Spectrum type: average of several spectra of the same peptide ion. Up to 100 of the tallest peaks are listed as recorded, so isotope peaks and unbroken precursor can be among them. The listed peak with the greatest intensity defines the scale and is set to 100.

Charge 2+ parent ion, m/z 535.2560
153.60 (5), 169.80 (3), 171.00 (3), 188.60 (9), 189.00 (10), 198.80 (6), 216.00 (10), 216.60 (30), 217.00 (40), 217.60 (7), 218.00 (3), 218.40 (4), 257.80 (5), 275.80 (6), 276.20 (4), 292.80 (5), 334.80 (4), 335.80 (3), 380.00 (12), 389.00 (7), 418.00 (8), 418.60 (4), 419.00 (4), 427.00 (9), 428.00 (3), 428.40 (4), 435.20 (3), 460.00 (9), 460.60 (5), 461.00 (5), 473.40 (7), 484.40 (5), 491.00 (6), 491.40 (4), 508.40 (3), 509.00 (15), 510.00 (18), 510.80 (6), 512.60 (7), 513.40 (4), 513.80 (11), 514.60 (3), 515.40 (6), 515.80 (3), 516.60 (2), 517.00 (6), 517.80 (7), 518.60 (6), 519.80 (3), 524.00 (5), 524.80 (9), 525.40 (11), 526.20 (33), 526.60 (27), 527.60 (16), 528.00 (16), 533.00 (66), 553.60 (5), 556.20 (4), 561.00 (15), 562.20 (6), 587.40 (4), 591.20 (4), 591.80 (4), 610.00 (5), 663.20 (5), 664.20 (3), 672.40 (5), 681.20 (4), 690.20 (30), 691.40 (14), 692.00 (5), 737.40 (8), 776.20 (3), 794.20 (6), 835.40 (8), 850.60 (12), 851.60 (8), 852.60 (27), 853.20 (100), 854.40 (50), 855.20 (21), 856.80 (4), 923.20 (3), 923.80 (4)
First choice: SEYETAIEK
Conf.: 99%
PTMs: none
Matched intensity: 34%
Backbone bonds with an ion: 7 of 8
Order taken from the database: S1-E2
Fragment annotation:
189.00	a2
217.00	b2
380.00	b3
389.00	y3
427.00	y7^2
460.00	y4
491.00	b4-H2O
509.00	b4
526.20	parent-H2O^2
561.00	y5
610.00	b5
681.20	b6
690.20	y6
776.20	b7-H2O
794.20	b7
853.20	y7
923.20	b8

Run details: Species of origin: Danio rerio. Peptides were fragmented with CID. Fragment tolerance: 0.5 m/z.